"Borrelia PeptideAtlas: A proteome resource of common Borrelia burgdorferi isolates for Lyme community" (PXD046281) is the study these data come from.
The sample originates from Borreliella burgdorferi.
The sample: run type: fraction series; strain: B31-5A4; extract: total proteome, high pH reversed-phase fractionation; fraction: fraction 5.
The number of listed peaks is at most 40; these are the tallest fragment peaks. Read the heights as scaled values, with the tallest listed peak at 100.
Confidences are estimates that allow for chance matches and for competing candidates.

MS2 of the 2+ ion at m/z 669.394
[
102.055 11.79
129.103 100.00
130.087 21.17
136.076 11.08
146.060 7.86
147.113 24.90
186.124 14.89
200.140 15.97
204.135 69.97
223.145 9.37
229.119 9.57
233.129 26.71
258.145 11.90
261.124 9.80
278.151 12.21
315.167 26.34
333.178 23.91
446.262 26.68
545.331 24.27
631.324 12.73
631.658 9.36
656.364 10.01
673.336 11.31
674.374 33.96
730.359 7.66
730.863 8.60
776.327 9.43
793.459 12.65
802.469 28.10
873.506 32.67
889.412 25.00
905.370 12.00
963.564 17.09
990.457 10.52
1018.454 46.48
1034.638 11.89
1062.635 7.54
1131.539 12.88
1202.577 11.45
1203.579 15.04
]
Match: none found
Measured neutral mass: 1336.773 Da